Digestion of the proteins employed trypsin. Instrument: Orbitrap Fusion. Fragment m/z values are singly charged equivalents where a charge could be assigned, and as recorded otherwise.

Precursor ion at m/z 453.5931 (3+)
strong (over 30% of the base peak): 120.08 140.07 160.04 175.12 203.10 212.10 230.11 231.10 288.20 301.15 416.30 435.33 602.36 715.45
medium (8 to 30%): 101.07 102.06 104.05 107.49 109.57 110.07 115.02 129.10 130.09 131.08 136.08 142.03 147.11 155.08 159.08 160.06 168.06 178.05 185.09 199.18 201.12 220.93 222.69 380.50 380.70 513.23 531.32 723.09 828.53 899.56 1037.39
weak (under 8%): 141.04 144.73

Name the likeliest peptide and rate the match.
TEASAAIIADIRK 99%

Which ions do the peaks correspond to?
{"102.06": "Imm-E", "129.10": "y(1)-H2O", "130.09": "y(1)-NH3", "147.11": "y(1)", "203.10": "a(2)", "212.10": "int. ASA-H2O", "230.11": "int. ASA", "231.10": "b(2)", "301.15": "int. ASAA", "416.30": "y(3)", "513.23": "b(6)-H2O", "531.32": "y(4)", "602.36": "y(5)", "715.45": "y(6)", "828.53": "y(7)", "899.56": "y(8)"}

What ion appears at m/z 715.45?
For m/z 715.45, the assignment is y(6): the last 6 residues (IADIRK), charge 1+.

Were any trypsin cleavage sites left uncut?
1 missed: after R12.

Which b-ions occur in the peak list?
b2.